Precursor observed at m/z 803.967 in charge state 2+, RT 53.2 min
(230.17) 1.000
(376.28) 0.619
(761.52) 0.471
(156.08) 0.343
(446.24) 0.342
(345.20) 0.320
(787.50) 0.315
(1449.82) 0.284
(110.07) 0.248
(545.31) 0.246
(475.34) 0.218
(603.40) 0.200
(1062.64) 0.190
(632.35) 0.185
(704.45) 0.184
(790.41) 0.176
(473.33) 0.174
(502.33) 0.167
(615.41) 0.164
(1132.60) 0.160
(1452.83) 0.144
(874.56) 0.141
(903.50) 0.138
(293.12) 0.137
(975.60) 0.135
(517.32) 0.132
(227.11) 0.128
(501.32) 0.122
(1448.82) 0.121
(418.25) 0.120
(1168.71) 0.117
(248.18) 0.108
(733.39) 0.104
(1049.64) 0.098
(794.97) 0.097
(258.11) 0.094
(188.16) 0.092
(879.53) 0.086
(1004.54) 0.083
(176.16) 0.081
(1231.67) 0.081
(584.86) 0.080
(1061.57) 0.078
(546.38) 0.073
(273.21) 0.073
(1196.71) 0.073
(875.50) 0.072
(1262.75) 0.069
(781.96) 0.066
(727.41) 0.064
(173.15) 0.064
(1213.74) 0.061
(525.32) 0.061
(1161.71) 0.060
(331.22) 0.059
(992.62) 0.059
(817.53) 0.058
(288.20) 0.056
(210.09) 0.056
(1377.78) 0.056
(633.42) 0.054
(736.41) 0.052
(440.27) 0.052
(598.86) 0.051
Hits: {"[TMT6plex]-DTVSTGLTGAVK[TMT6plex]": "99%"}
Modifications: a TMT 6/10/11-plex tag on the N-terminus and a TMT 6/10/11-plex tag on K12
Calculated mass: 1605.9343 Da
Bond coverage: 11 of 11
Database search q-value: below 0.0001
Species: Equus caballus
Measured neutral mass: 1605.919 Da
Residues whose order the peaks leave open: none
Fragment assignments:
ion	m/z
y1	376.28
y2	475.34
y3	546.38
y4	603.40
y5	704.45
y6	817.53
y7	874.56
y8	975.60
y9	1062.64
y10	1161.71
y11	1262.75
b1	345.20
b2	446.24
b3	545.31
b4	632.35
b5	733.39
b6	790.41
b7	903.50
b8	1004.54
b9	1061.57
b10	1132.60
b11	1231.67
a2	418.25
a3	517.32
a7	875.50
precursor-H2O^2	794.97
whole tag	230.17

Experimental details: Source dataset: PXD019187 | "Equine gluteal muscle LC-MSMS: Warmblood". Origin (species): Equus caballus. Recorded for this sample: strain: Warmblood; material: gluteus medius muscle; mixed groups: myofibrillar myopathy and control horses in one TMT10 set; extract: RIPA buffer protein extract, tryptic peptides. The proteins underwent trypsin digestion. Instrument | Q Exactive HF.